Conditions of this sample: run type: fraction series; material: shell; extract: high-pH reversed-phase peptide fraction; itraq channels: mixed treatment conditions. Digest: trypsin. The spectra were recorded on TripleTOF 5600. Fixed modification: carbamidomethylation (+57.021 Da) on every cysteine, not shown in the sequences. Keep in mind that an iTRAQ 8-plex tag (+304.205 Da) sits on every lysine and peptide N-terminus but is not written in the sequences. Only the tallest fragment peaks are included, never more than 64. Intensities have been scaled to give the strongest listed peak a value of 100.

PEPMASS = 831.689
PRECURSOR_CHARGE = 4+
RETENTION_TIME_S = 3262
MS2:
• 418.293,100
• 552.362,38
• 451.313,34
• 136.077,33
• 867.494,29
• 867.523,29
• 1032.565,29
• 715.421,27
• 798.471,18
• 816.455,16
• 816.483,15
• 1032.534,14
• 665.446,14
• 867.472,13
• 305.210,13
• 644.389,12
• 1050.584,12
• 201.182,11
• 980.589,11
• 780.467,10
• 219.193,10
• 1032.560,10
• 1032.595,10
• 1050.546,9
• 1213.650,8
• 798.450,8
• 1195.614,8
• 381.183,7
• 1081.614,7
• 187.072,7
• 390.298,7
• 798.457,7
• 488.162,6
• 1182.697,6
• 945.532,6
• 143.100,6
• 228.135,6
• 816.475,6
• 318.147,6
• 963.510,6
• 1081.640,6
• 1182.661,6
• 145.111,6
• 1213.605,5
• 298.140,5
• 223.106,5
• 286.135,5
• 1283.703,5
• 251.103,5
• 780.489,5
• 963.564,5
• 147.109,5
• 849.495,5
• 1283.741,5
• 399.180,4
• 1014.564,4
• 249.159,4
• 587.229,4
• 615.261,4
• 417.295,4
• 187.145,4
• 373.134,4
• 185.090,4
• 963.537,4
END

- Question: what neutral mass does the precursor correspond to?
  In daltons, 3322.727, from (m/z − 1.00728) × 4.

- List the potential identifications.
  LPEATFSYLDDAGEVQTTTISDLTK [firm, 99%]

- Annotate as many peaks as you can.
  451.313: y1+, 552.362: y2+, 665.446: y3+, 780.467: y4+, 867.523: y5+, 980.589: y6+, 1081.640: y7+, 1182.697: y8+, 1283.741: y9+, 418.293: b1+, 644.389: b3+, 715.421: b4+, 816.475: b5+, 963.537: b6+, 1050.584: b7+, 1213.650: b8+, 849.495: y5-H2O+, 963.564: y6-NH3+, 798.471: b5-H2O+, 945.532: b6-H2O+, 1032.565: b7-H2O+, 1195.614: b8-H2O+, 390.298: a1+, 187.072: int DA, 223.106: int SY-CO, 228.135: int VQ, 251.103: int SY, 298.140: int PEA, 373.134: int DAGE, 136.077: Y immonium, 305.210: whole tag

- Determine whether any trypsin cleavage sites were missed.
  No missed cleavages.

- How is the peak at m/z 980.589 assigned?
  The peak at m/z 980.589 comes from y6+, that is, the last 6 residues (ISDLTK), charge 1+.

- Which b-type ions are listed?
  b1, b3, b4, b5, b6, b7 and b8.

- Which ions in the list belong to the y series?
  y1, y2, y3, y4, y5, y6, y7, y8 and y9.